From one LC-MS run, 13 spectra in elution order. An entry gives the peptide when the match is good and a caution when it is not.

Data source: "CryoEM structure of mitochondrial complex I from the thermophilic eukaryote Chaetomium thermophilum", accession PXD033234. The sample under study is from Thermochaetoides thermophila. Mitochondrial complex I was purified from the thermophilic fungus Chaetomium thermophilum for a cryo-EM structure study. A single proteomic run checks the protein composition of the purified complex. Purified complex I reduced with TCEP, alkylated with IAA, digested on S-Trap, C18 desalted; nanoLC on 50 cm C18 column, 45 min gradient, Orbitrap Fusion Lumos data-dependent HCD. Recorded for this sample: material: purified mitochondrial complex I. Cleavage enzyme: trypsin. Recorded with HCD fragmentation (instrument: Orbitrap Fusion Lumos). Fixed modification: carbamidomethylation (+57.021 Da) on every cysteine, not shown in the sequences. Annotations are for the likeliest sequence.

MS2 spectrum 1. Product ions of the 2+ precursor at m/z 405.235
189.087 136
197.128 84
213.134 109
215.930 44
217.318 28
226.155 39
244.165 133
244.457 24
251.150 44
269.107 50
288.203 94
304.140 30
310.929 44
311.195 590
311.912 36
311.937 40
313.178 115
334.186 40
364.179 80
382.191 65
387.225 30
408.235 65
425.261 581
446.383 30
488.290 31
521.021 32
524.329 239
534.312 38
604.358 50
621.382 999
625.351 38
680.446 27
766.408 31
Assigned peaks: nothing assigned
Candidates: none found
Measured neutral mass: 808.455 Da

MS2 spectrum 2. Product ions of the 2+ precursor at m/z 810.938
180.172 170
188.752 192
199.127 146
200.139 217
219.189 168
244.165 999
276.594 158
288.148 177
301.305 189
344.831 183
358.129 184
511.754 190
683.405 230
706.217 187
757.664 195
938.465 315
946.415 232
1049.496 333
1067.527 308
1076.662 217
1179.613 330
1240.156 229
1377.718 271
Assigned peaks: 200.139 [b_2], 244.165 [y_2], 683.405 [b_6], 938.465 [y_9], 1049.496 [y_10-NH3], 1179.613 [y_11], 1377.718 [b_13]
Candidates:
1) AKELLQAQHAESAPK, 0.90
Modifications: none; Source protein: Altered inheritance of mitochondria protein 21 (CTHT_0042770, G0SAM1); Residues: 59-73; Taxon: Chaetomium thermophilum; Measured neutral mass: 1619.861 Da; Order not shown by the fragments: A1-K2, E3-L4, L5-Q6, A7-A13, P14-K15

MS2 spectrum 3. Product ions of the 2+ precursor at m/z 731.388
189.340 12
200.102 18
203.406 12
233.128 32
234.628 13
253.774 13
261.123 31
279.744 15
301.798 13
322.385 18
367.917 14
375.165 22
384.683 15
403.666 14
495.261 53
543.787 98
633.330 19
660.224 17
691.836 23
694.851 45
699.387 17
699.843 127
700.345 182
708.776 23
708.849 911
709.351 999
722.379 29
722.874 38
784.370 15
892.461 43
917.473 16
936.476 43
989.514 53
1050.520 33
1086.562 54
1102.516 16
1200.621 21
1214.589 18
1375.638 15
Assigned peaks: 200.102 [b_2], 722.379 [p-H2O++], 722.874 [p-NH3++], 936.476 [y_8], 1050.520 [y_9]
Candidates:
1) QALVNPADKYQSK, 0.90
Modifications: none; Source protein: NADH-ubiquinone oxidoreductase 30.4 kDa subunit-like protein (CTHT_0043400, G0S8U1); Residues: 67-79; Taxon: Chaetomium thermophilum; Measured neutral mass: 1460.761 Da; Order not shown by the fragments: Q1-A2, L3-V4, P6-K13

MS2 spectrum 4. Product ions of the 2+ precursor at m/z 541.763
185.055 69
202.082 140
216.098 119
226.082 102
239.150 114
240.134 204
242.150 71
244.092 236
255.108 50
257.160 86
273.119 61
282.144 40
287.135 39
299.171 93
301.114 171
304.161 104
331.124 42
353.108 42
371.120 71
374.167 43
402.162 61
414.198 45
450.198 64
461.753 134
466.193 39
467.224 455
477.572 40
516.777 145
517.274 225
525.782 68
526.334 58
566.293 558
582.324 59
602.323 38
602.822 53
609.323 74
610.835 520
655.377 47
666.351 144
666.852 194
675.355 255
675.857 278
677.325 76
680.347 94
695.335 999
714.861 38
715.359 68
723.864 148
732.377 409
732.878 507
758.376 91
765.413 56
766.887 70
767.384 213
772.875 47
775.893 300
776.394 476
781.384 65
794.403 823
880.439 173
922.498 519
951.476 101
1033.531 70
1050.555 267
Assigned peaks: 609.323 [y_5], 765.413 [y_7], 880.439 [y_8], 951.476 [y_9]
Candidates:
1) MADGVYVEAK, 0.90
Modifications: none; Source protein: GB1/RHD3-type G domain-containing protein (SEY1, G0RYQ1); Residues: 721-730; Taxon: Chaetomium thermophilum; Measured neutral mass: 1081.511 Da; Order not shown by the fragments: G4-V5, Y6-K10

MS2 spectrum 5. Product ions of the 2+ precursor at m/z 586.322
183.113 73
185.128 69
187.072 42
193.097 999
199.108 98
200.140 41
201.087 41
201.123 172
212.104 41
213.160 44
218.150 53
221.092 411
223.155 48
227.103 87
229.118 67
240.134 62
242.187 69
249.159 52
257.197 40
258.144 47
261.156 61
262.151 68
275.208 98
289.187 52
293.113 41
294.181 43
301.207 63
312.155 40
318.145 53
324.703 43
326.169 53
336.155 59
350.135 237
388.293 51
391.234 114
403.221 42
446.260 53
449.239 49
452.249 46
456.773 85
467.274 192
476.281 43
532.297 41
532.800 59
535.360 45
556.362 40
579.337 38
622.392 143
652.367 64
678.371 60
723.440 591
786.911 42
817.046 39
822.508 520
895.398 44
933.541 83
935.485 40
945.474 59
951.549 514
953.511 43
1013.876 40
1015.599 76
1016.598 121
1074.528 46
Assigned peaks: 183.113 [VT-H2O internal], 193.097 [a_2], 201.123 [VT internal], 221.092 [b_2], 229.118 [EV internal], 242.187 [LK internal], 257.197 [y_2-H2O], 275.208 [y_2], 293.113 [YE internal], 318.145 [TSF-H2O internal], 336.155 [TSF internal], 350.135 [b_3], 388.293 [y_3], 449.239 [TSFL internal], 467.274 [y_8-H2O++], 476.281 [y_8++], 535.360 [y_4], 622.392 [y_5], 723.440 [y_6], 822.508 [y_7], 933.541 [y_8-H2O], 951.549 [y_8]
Candidates:
1) GYEVTSFLKK, 0.99
Modifications: none; Source protein: Lon protease homolog, mitochondrial (PIM1, G0S8D7); Residues: 338-347; Taxon: Chaetomium thermophilum; Measured neutral mass: 1170.629 Da; Order not shown by the fragments: G1-Y2

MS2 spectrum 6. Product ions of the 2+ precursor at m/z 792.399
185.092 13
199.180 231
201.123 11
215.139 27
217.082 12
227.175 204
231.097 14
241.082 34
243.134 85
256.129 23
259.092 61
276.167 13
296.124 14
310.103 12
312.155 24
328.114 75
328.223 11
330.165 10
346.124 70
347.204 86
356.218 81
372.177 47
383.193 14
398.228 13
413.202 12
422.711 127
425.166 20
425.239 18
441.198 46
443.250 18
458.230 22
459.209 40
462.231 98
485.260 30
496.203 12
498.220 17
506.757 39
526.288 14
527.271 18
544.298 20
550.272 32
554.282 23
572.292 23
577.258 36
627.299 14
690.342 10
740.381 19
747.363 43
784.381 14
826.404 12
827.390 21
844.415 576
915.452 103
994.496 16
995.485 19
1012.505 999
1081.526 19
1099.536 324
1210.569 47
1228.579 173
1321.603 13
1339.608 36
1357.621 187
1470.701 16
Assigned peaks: 185.092 [SP internal], 199.180 [a_2], 215.139 [LE-CO internal], 217.082 [ES internal], 227.175 [b_2], 231.097 [EE-CO internal], 241.082 [EE-H2O internal], 243.134 [LE internal], 256.129 [SPA internal], 259.092 [EE internal], 276.167 [y_2], 328.114 [EES-H2O internal], 328.223 [a_3], 346.124 [EES internal], 347.204 [y_3], 356.218 [b_3], 372.177 [LEE internal], 383.193 [PGLD internal], 422.711 [y_8++], 458.230 [y_9++], 459.209 [LEES internal], 462.231 [y_4], 485.260 [b_4], 498.220 [PGLDD internal], 506.757 [y_10++], 544.298 [a_5], 550.272 [y_11++], 554.282 [b_5-H2O], 572.292 [b_5], 577.258 [y_5], 690.342 [y_6], 740.381 [b_7], 747.363 [y_7], 826.404 [y_8-H2O], 827.390 [y_8-NH3], 844.415 [y_8], 915.452 [y_9], 994.496 [y_10-H2O], 995.485 [y_10-NH3], 1012.505 [y_10], 1081.526 [y_11-H2O], 1099.536 [y_11], 1210.569 [y_12-H2O], 1228.579 [y_12], 1339.608 [y_13-H2O], 1357.621 [y_13], 1470.701 [y_14]
Candidates:
1) ILEESPAPGLDDATR, 0.99
Modifications: none; Source protein: Acetyl-CoA hydrolase (CTHT_0015140, G0S1X1); Residues: 930-944; Taxon: Chaetomium thermophilum; Measured neutral mass: 1582.783 Da; Order not shown by the fragments: T14-R15

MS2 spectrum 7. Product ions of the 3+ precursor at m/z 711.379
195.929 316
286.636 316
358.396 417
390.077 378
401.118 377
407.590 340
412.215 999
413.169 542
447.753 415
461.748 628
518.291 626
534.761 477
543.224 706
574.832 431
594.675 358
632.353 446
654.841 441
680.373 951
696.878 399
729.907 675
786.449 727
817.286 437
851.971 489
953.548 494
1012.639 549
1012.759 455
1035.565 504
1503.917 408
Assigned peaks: 413.169 [b_4-NH3], 543.224 [b_5-H2O], 680.373 [y_13++], 729.907 [y_14++], 786.449 [y_15++], 851.971 [y_16++], 953.548 [y_9-CH4SO]
Candidates:
1) QSDVMIVAGTLTNKM(ox)APALR, 0.60
Measured neutral mass: 2131.115 Da

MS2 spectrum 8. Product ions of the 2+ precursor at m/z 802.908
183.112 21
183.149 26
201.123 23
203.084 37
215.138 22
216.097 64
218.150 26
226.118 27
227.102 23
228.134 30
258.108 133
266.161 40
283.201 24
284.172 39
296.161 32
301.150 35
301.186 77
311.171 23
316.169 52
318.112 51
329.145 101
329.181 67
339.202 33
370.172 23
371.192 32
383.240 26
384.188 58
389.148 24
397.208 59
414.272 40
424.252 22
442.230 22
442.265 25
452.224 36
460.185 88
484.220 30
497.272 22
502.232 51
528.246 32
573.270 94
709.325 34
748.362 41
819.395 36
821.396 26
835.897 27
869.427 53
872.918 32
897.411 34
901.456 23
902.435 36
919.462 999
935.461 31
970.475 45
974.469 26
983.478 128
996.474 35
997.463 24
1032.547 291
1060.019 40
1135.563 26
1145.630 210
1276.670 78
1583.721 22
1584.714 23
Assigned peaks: 203.084 [AM internal], 258.108 [b_3], 301.150 [a_4], 316.169 [AML internal], 318.112 [DAM internal], 329.145 [b_4], 339.202 [PIQ internal], 371.192 [IQE internal], 389.148 [ADAM internal], 452.224 [y_3], 460.185 [b_5], 573.270 [b_6], 709.325 [y_5], 901.456 [y_7-H2O], 902.435 [y_7-NH3], 919.462 [y_7], 1032.547 [y_8], 1145.630 [y_9], 1276.670 [y_10]
Candidates:
1) AADAMLLPIQEYNR, 0.99
Modifications: none; Source protein: KOW domain-containing protein (CTHT_0013660, G0S1H9); Residues: 307-320; Taxon: Chaetomium thermophilum; Measured neutral mass: 1603.801 Da; Order not shown by the fragments: A1-D3, P8-I9, Q10-E11, Y12-R14

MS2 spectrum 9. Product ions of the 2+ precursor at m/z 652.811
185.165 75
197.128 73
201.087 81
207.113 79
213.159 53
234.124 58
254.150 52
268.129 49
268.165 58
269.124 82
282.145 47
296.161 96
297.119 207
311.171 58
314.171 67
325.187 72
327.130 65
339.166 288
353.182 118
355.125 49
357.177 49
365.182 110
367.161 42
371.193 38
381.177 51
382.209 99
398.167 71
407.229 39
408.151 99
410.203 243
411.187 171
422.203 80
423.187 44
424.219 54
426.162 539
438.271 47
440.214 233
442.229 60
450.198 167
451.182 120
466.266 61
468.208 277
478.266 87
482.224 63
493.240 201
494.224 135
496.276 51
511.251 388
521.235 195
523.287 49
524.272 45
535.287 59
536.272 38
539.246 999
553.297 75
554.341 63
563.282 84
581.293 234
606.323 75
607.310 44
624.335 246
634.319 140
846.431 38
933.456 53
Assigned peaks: 207.113 [a_2]
Candidates:
1) SFDFFDATQVK, 0.60
Measured neutral mass: 1303.607 Da

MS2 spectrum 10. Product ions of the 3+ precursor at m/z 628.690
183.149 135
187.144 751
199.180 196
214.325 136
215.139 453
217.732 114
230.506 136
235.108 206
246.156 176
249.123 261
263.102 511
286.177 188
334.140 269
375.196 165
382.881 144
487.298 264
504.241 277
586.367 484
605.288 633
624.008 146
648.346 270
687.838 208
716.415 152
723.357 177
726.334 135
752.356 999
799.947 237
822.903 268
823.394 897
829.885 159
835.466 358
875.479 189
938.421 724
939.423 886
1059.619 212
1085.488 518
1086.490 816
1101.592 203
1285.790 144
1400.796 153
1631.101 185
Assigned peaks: 187.144 [a_2], 215.139 [b_2], 286.177 [b_3], 487.298 [y_4], 586.367 [y_5], 799.947 [y_15++], 835.466 [y_16++], 1101.592 [y_10]
Candidates:
1) TLAINAAKDASELVAQLR, 0.90
Modifications: none; Source protein: T-complex protein 1 subunit alpha (CTHT_0036130, G0S7A2); Residues: 459-476; Taxon: Chaetomium thermophilum; Measured neutral mass: 1883.048 Da; Order not shown by the fragments: T1-L2, I4-K8, D9-L13, A15-R18
Probable co-eluting peptide: GIFDAFTEEAR [z=2] - 246.156 [y_2], 375.196 [y_3], 504.241 [y_4], 605.288 [y_5], 752.356 [y_6], 823.394 [y_7], 938.421 [y_8], 1085.488 [y_9]

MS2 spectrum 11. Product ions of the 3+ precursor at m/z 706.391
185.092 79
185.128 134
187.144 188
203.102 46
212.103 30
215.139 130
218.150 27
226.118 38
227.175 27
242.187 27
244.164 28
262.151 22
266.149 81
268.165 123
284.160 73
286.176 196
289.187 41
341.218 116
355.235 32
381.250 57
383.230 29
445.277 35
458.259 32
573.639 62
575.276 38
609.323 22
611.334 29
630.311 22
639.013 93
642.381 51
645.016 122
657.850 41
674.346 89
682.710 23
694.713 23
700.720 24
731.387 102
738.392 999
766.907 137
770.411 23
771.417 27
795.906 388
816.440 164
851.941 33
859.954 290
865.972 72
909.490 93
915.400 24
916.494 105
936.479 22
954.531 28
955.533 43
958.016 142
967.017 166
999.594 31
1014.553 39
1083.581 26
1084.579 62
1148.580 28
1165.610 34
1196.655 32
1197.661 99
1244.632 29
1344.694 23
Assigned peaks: 185.128 [b_2], 187.144 [IT-CO internal], 212.103 [PN internal], 215.139 [IT internal], 242.187 [IK internal], 268.165 [b_3-H2O], 286.176 [b_3], 381.250 [b_4-H2O], 458.259 [TIKD internal], 609.323 [y_4], 611.334 [y_16+++], 642.381 [b_6], 645.016 [y_17+++], 682.710 [y_18+++], 738.392 [y_13++], 795.906 [y_14++], 859.954 [y_15++], 916.494 [y_16++], 958.016 [y_17-H2O++], 967.017 [y_17++], 1014.553 [y_18-H2O++], 1148.580 [y_10-NH3], 1165.610 [y_10]
Candidates:
1) AITIKDPNVAAAITEMFRR, 0.90
Modifications: none; Source protein: Lon protease homolog, mitochondrial (PIM1, G0S8D7); Residues: 199-217; Taxon: Chaetomium thermophilum; Measured neutral mass: 2116.151 Da; Order not shown by the fragments: P7-V9, A10-E15, M16-R19

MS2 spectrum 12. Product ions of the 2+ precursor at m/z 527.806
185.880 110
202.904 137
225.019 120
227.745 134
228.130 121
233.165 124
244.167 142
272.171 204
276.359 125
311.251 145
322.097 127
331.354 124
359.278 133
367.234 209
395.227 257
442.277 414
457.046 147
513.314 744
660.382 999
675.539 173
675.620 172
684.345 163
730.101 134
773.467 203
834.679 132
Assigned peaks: 272.171 [y_2], 367.234 [a_4], 395.227 [b_4], 442.277 [y_4], 513.314 [y_5], 660.382 [y_6], 773.467 [y_7]
Candidates:
1) (pyro)-QAVIFAGLPR, 0.99
Modifications: cyclisation to pyroglutamate on the N-terminus; Source protein: acetyl-CoA C-acetyltransferase (CTHT_0034340, G0S665); Residues: 100-109; Taxon: Chaetomium thermophilum; Measured neutral mass: 1053.597 Da; Order not shown by the fragments: Q1-V3, G7-L8, P9-R10

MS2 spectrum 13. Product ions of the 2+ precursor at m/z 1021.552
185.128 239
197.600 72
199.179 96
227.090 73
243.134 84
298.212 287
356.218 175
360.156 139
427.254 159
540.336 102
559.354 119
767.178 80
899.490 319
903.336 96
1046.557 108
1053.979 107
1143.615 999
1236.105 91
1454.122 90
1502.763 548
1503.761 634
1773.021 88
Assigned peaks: 185.128 [b_2], 243.134 [LE internal], 298.212 [b_3], 356.218 [LLE internal], 360.156 [PFD internal], 427.254 [ALLE internal], 540.336 [b_5], 559.354 [y_5], 899.490 [b_8], 1046.557 [y_10], 1143.615 [b_10], 1502.763 [y_14], 1503.761 [y_14 M+1]
Candidates:
1) LALLEPFDPFPAGDLTGLR, 0.90
Modifications: none; Source protein: Aconitate hydratase, mitochondrial (CTHT_0062780, G0SE79); Residues: 589-607; Taxon: Chaetomium thermophilum; Measured neutral mass: 2041.089 Da; Order not shown by the fragments: L1-A2, L4-E5, P6-D8, P11-D14, L15-R19